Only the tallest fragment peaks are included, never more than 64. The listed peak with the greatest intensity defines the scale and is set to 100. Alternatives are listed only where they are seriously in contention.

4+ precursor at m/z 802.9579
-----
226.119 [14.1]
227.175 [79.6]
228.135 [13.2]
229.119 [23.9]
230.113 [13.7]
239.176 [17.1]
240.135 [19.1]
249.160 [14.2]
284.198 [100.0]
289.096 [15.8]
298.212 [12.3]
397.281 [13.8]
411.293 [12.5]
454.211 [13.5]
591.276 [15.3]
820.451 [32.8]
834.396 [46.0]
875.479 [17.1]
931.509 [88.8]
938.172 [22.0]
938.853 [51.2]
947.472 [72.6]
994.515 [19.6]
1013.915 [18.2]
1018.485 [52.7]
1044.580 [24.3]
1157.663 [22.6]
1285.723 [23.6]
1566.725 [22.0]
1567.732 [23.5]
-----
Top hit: VALLLLEKEVLDKNDMVQLLGPRPFTEK
Assignment confidence: very likely, 90%
Competing matches: none close
Mods: none
Elemental formula: C146H246N36O42S
Monoisotopic mass: 3207.7941 Da
Precursor mass error: +2.6 ppm
Protein: Mitochondrial inner membrane m-AAA protease component AFG3L2 (Afg3l2, Q8JZQ2)
Protein positions: 725-752
Organism: Mus musculus
Measured neutral mass: 3207.802 Da
Order not shown by the fragments: V1-L3, L5-L11, D12-V17, G21-K28
Explained peaks: 931.509 = y8, 1044.580 = y9, 1157.663 = y10, 1285.723 = y11, 994.515 = y17++, 938.172 = y24+++, 284.198 = b3, 397.281 = b4, 298.212 = int(ALL), 411.293 = int(ALLL)

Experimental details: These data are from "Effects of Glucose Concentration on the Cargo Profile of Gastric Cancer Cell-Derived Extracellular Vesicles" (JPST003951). Taxonomy: Mus musculus. The sample: strain: GAN-KP gastric cancer cells; material: extracellular vesicles from conditioned medium. enzyme=trypsin. The data come from Q Exactive.